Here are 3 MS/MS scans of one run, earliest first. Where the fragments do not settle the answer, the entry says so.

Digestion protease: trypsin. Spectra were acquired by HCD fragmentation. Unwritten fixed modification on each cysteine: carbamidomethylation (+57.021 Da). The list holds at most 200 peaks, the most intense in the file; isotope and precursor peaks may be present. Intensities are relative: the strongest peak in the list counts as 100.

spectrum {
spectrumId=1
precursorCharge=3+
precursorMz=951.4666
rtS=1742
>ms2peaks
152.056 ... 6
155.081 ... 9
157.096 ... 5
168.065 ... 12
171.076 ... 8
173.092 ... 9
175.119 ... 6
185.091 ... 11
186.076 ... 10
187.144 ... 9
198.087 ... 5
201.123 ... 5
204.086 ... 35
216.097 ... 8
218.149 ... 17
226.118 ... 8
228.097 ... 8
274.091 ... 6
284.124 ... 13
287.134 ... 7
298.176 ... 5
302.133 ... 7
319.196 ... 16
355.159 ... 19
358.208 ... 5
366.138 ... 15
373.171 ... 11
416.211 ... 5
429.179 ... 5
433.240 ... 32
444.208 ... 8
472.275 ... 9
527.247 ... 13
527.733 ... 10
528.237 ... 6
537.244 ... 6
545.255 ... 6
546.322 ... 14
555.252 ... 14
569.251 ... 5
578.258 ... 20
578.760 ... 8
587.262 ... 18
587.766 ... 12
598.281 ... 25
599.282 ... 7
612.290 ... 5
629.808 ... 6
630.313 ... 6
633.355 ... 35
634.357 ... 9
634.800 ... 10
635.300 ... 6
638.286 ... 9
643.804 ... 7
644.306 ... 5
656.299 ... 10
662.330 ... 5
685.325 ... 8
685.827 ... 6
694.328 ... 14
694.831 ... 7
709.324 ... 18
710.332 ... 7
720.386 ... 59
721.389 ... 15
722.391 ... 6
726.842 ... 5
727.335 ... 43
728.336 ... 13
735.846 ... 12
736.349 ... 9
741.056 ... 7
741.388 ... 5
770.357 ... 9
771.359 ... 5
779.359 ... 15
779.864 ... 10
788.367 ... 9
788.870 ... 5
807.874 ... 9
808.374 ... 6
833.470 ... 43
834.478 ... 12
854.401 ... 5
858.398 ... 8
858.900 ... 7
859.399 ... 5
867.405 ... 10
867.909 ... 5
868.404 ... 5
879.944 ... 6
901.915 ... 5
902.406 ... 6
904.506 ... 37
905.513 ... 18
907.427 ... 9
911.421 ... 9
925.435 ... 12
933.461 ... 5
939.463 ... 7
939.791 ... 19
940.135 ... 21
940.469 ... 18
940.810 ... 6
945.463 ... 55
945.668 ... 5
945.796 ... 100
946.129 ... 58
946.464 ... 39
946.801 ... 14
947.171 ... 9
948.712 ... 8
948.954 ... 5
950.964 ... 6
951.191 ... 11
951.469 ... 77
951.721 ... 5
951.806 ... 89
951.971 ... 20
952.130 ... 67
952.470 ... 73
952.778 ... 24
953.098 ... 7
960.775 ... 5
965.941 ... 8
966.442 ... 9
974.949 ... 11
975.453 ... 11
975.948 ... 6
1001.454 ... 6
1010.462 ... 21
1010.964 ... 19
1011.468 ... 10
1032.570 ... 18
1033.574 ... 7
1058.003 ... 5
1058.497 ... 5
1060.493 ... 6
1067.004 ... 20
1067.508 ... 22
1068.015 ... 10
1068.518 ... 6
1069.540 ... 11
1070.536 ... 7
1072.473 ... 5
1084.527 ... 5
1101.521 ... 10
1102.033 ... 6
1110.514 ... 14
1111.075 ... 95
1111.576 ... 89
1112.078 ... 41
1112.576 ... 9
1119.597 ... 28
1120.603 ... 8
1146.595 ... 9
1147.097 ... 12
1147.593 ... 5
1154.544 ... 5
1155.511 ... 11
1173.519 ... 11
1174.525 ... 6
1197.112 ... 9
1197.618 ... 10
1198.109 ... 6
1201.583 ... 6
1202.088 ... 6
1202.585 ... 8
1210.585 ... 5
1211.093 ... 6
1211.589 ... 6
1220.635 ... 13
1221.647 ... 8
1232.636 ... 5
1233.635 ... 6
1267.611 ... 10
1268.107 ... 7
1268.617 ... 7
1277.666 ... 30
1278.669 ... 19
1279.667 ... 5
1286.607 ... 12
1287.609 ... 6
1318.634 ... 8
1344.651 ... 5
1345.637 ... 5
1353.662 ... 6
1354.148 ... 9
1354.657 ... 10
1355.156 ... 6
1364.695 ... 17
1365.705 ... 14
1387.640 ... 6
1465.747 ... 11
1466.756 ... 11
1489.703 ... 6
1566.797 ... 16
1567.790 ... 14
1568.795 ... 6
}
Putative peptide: ATGSTHTAPTM(ox)TLTTSGTSQALSSLNTAK [0.99]
Error: -3.1 ppm
Share of listed intensity explained: 61%
Explained peaks: 218.149 [y2], 319.196 [y3], 433.240 [y4], 546.322 [y5], 633.355 [y6], 720.386 [y7], 833.470 [y8], 904.506 [y9], 1032.570 [y10], 1119.597 [y11], 1220.635 [y12], 1277.666 [y13], 1364.695 [y14], 1465.747 [y15], 1566.797 [y16], 173.092 [b2], 555.252 [b6], 656.299 [b7], 727.335 [b8], 925.435 [b10], 1072.473 [b11], 1173.519 [b12], 587.262 [b12++], 1286.607 [b13], 643.804 [b13++], 1387.640 [b14], 694.328 [b14++], 788.367 [b16++], 867.405 [b18++], 974.949 [b20++], 1010.462 [b21++], 1067.004 [b22++], 1110.514 [b23++], 1210.585 [b25++], 1267.611 [b26++], 201.123 [y2-NH3], 416.211 [y4-NH3], 155.081 [b2-H2O], 537.244 [b6-H2O], 638.286 [b7-H2O], 709.324 [b8-H2O], 907.427 [b10-H2O], 527.733 [b11-H2O++], 1155.511 [b12-H2O], 578.258 [b12-H2O++], 634.800 [b13-H2O++], 685.325 [b14-H2O++], 735.846 [b15-H2O++], 779.359 [b16-H2O++], 807.874 [b17-H2O++], 858.398 [b18-H2O++], 901.915 [b19-H2O++], 965.941 [b20-H2O++], 1001.454 [b21-H2O++], 1058.003 [b22-H2O++], 1101.521 [b23-H2O++], 1201.583 [b25-H2O++], 1344.651 [b28-H2O++], 945.463 [parent-H2O+++], 951.469 [parent+++], 198.087 [internal-SQ-H2O], 216.097 [internal-SQ], 287.134 [internal-SQA], 528.237 [b11-H2O++ isotope], 578.760 [b12-H2O++ isotope], 587.766 [b12++ isotope], 634.357 [y6 isotope], 635.300 [b13-H2O++ isotope], 644.306 [b13++ isotope], 685.827 [b14-H2O++ isotope], 694.831 [b14++ isotope], 710.332 [b8-H2O isotope], 721.389 [y7 isotope], 722.391 [y7 2nd isotope], 728.336 [b8 isotope], 736.349 [b15-H2O++ isotope], 779.864 [b16-H2O++ isotope], 788.870 [b16++ isotope], 808.374 [b17-H2O++ isotope], 834.478 [y8 isotope], 858.900 [b18-H2O++ isotope], 859.399 [b18-H2O++ 2nd isotope], 867.909 [b18++ isotope], 868.404 [b18++ 2nd isotope], 905.513 [y9 isotope], 945.796 [parent-H2O+++ isotope], 946.129 [parent-H2O+++ 2nd isotope], 946.464 [parent-H2O+++ 3rd isotope], 951.806 [parent+++ isotope], 966.442 [b20-H2O++ isotope], 975.453 [b20++ isotope], 975.948 [b20++ 2nd isotope], 1010.964 [b21++ isotope], 1011.468 [b21++ 2nd isotope], 1033.574 [y10 isotope], 1058.497 [b22-H2O++ isotope], 1067.508 [b22++ isotope], 1068.015 [b22++ 2nd isotope], 1068.518 [b22++ 3rd isotope], 1120.603 [y11 isotope], 1174.525 [b12 isotope], 1202.088 [b25-H2O++ isotope], 1202.585 [b25-H2O++ 2nd isotope], 1211.093 [b25++ isotope], 1211.589 [b25++ 2nd isotope], 1221.647 [y12 isotope], 1268.107 [b26++ isotope], 1268.617 [b26++ 2nd isotope], 1278.669 [y13 isotope], 1279.667 [y13 2nd isotope], 1287.609 [b13 isotope], 1365.705 [y14 isotope], 1466.756 [y15 isotope], 1567.790 [y16 isotope], 1568.795 [y16 2nd isotope]

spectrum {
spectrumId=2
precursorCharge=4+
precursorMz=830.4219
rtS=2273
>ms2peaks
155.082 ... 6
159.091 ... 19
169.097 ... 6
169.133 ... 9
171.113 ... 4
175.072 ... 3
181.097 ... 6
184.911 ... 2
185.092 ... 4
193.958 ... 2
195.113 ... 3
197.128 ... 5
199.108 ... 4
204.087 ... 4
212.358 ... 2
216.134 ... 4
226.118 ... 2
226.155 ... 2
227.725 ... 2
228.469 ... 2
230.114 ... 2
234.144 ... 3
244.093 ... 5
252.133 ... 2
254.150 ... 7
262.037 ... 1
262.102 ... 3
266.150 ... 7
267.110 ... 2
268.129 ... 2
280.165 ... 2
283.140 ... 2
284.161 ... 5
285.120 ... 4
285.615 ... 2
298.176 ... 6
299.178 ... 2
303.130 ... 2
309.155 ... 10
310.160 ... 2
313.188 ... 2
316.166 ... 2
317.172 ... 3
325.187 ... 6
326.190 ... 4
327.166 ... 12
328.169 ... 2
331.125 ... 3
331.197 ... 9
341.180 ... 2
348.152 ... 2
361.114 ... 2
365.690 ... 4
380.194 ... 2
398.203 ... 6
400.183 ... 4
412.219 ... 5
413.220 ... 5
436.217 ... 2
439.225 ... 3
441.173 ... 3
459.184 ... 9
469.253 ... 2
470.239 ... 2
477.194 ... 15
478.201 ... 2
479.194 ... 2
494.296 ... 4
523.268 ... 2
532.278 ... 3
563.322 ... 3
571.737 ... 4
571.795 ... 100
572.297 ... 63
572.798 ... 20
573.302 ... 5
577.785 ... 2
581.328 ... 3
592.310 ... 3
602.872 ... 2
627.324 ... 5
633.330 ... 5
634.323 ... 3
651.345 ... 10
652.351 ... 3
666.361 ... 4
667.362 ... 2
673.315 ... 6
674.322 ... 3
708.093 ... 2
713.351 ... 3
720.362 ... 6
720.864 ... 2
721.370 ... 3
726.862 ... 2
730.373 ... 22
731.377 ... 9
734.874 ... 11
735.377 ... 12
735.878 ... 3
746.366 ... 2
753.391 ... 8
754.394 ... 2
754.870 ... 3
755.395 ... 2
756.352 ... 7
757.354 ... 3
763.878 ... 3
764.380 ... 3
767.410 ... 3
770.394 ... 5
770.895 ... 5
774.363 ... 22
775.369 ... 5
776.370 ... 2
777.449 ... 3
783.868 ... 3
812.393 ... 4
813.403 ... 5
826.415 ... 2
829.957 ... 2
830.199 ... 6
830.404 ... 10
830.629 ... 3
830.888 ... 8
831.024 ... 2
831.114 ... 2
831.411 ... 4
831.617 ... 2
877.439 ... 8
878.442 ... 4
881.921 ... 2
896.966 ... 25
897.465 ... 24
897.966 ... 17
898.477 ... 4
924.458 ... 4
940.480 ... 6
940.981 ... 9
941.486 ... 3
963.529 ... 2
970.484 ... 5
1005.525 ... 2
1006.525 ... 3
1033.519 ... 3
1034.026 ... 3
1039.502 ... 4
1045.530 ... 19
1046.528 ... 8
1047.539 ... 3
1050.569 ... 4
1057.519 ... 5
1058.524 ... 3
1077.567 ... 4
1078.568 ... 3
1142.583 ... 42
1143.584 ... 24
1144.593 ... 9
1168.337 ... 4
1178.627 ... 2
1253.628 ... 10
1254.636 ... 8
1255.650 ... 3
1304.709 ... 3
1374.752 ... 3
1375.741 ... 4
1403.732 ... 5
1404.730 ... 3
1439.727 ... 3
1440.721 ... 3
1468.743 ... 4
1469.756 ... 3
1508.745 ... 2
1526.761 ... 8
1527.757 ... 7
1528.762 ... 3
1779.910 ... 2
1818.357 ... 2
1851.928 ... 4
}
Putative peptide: SSSSQPVTPVSPVWSPGVAPTQPPAFPTSNPSK [0.99]
Error: +0.5 ppm
Share of listed intensity explained: 78%
Explained peaks: 234.144 [y2], 331.197 [y3], 532.278 [y5], 730.373 [y7], 365.690 [y7++], 877.439 [y8], 439.225 [y8++], 1045.530 [y10], 523.268 [y10++], 1142.583 [y11], 571.795 [y11++], 1468.743 [y14], 734.874 [y14++], 770.394 [y15++], 896.966 [y18++], 940.480 [y19++], 1033.519 [y20++], 175.072 [b2], 262.102 [b3], 477.194 [b5], 673.315 [b7], 774.363 [b8], 970.484 [b10], 1057.519 [b11], 1253.628 [b13], 1439.727 [b14], 1526.761 [b15], 216.134 [y2-H2O], 313.188 [y3-H2O], 713.351 [y7-NH3], 244.093 [b3-H2O], 331.125 [b4-H2O], 459.184 [b5-H2O], 756.352 [b8-H2O], 1039.502 [b11-H2O], 1508.745 [b15-H2O], 746.366 [a8], 155.082 [internal-PG], 169.097 [internal-AP], 169.133 [internal-PV-CO], 171.113 [internal-VA], 181.097 [internal-TP-H2O], 185.092 [internal-SP], 195.113 [internal-PP], 197.128 [internal-PV], 199.108 [internal-TP], 226.118 [internal-QP], 230.114 [internal-TQ], 254.150 [internal-PGV], 266.150 [internal-PPA], 280.165 [internal-PVT-H2O], 284.161 [internal-PVS], 285.120 [internal-SSQ-H2O], 298.176 [internal-PVT], 303.130 [internal-SSQ], 309.155 [internal-PTQ-H2O], 316.166 [internal-PAF], 325.187 [internal-QPV], 327.166 [internal-PTQ], 341.180 [internal-SPGV], 398.203 [internal-APTQ], 400.183 [internal-SSQP], 412.219 [internal-SQPV], 413.220 [internal-PPAF], 470.239 [internal-SPVW], 494.296 [internal-PVTPV], 581.328 [internal-PVTPVS], 592.310 [internal-PTQPPA], 666.361 [internal-PVSPVW], 159.091 [W immonium], 299.178 [internal-PVT isotope], 310.160 [internal-PTQ-H2O isotope], 328.169 [internal-PTQ isotope], 478.201 [b5 isotope], 572.297 [y11++ isotope], 572.798 [y11++ 2nd isotope], 573.302 [y11++ 3rd isotope], 667.362 [internal-PVSPVW isotope], 674.322 [b7 isotope], 731.377 [y7 isotope], 735.377 [y14++ isotope], 735.878 [y14++ 2nd isotope], 757.354 [b8-H2O isotope], 770.895 [y15++ isotope], 775.369 [b8 isotope], 776.370 [b8 2nd isotope], 878.442 [y8 isotope], 897.465 [y18++ isotope], 897.966 [y18++ 2nd isotope], 940.981 [y19++ isotope], 941.486 [y19++ 2nd isotope], 1034.026 [y20++ isotope], 1046.528 [y10 isotope], 1047.539 [y10 2nd isotope], 1058.524 [b11 isotope], 1143.584 [y11 isotope], 1144.593 [y11 2nd isotope], 1254.636 [b13 isotope], 1255.650 [b13 2nd isotope], 1440.721 [b14 isotope], 1469.756 [y14 isotope], 1527.757 [b15 isotope], 1528.762 [b15 2nd isotope]

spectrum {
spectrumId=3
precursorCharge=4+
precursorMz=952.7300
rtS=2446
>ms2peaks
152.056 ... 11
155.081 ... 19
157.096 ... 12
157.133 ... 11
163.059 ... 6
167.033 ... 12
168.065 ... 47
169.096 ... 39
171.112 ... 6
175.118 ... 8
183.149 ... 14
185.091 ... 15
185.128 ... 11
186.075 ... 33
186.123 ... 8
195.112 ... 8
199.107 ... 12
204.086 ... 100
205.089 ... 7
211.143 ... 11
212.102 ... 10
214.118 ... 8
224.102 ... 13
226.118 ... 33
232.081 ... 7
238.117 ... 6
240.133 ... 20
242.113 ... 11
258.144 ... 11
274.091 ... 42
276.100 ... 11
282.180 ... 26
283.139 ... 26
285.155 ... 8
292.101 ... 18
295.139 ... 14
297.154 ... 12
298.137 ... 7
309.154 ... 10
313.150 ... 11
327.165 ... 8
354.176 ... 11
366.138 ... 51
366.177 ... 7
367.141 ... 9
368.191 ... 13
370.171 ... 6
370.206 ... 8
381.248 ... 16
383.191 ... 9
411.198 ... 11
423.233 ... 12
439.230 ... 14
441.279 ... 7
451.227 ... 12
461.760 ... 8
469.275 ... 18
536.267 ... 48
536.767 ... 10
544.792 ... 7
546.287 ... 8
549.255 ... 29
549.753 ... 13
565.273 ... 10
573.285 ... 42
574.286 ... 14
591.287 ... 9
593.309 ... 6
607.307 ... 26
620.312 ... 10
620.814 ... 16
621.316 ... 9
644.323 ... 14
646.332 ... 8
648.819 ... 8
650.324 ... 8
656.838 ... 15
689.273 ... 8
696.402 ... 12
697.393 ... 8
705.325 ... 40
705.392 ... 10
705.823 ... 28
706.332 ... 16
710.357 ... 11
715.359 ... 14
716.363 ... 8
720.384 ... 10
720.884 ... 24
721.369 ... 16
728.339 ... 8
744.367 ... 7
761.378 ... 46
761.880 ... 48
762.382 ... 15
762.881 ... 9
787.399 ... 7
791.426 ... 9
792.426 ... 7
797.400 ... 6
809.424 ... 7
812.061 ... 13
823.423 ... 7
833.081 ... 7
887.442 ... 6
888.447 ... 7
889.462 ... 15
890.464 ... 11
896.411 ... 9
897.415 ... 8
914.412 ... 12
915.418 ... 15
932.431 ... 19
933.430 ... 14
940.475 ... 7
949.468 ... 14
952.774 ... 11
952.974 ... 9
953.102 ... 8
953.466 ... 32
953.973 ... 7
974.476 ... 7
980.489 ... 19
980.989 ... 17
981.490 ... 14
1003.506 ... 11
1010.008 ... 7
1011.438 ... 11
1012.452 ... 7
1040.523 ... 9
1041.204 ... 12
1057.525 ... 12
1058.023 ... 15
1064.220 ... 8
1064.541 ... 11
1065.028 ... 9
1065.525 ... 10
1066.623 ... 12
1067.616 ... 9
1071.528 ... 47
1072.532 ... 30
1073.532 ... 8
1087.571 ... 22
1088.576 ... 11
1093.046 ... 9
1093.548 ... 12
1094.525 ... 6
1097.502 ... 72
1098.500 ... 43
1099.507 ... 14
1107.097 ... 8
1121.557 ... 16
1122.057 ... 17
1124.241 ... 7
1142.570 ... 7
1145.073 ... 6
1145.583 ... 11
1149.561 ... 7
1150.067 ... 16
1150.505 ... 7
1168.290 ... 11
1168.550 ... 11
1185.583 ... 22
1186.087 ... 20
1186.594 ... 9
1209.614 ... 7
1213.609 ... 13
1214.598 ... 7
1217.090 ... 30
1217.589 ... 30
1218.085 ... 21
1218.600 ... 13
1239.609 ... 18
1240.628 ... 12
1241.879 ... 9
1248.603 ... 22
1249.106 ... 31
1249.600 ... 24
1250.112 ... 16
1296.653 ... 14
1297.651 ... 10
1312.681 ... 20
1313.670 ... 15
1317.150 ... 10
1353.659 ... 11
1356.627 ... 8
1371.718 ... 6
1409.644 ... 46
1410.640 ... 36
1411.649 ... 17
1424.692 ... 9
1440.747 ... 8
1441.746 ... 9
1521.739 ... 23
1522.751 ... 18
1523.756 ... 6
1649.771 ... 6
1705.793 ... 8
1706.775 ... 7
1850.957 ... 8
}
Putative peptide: ENSGSSSIGIPIAVPTPSPPTIGPAAPGSAPGSQYGTMTR [0.60]
Explained peaks: 175.118 [y1], 565.273 [y5], 283.139 [y5++], 728.339 [y6], 1097.502 [y10], 549.255 [y10++], 1168.550 [y11], 1409.644 [y14], 705.325 [y14++], 1705.793 [y18], 1057.525 [y22++], 1149.561 [y24++], 1248.603 [y26++], 932.431 [b10], 1142.570 [b12], 1213.609 [b13], 1312.681 [b14], 1239.609 [y26-H2O++], 914.412 [b10-H2O], 915.418 [b10-NH3], 549.753 [y10++ isotope], 705.823 [y14++ isotope], 933.430 [b10 isotope], 1058.023 [y22++ isotope], 1098.500 [y10 isotope], 1099.507 [y10 2nd isotope], 1150.067 [y24++ isotope], 1249.106 [y26++ isotope], 1249.600 [y26++ 2nd isotope], 1250.112 [y26++ 3rd isotope], 1410.640 [y14 isotope], 1411.649 [y14 2nd isotope]